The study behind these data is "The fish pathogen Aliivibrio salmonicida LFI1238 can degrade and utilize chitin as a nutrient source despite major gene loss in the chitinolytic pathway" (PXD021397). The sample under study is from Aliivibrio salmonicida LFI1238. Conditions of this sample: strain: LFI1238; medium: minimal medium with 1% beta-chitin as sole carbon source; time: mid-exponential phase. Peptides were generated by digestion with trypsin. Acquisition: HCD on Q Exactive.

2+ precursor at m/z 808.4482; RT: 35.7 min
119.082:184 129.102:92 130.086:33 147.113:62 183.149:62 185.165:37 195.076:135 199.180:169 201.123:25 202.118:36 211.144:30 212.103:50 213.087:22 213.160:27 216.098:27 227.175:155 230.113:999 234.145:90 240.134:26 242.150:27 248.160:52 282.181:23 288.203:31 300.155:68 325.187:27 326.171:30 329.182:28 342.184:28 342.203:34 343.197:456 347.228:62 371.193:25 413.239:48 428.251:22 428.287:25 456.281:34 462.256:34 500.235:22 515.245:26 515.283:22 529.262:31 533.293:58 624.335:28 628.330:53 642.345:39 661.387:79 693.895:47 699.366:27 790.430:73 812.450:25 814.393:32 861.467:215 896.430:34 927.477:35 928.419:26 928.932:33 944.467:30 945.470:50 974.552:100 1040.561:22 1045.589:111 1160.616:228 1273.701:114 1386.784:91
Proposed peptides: {"TQLIDAIAEKADLSK": "99%"}
Modified residues: none
Elemental formula: C70H122N18O25
Precursor mass error: -0.6 ppm
Share of listed intensity explained: 78%
Bond coverage: 13 of 14
From protein: DNA-binding protein HU-alpha (hupA, B6ENB2)
Protein positions: 4-18
Organism: Aliivibrio salmonicida
Order not fixed by the main ion series: T1-Q2
Explained peaks: y(1)-H2O at 129.102, y(1)-NH3 at 130.086, y(1) at 147.113, internal-LI-CO at 199.180, internal-LS at 201.123, a(2) at 202.118, b(2)-H2O at 212.103, b(2)-NH3 at 213.087, internal-LI at 227.175, b(2) at 230.113, y(2) at 234.145, internal-QL at 242.150, internal-IDA at 300.155, b(3)-H2O at 325.187, b(3)-NH3 at 326.171, internal-AEK at 329.182, internal-LID at 342.203, b(3) at 343.197, y(3) at 347.228, internal-DAIA at 371.193, internal-LIDA at 413.239, internal-KADL at 428.251, a(4) at 428.287, b(4) at 456.281, y(4) at 462.256, y(5)-H2O at 515.283, y(5) at 533.293, b(6)-H2O at 624.335, b(6) at 642.345, y(6) at 661.387, y(13) 2+ at 693.895, y(7) at 790.430, y(8) at 861.467, y(9) at 974.552, y(10) at 1045.589, y(11) at 1160.616, y(12) at 1273.701, y(13) at 1386.784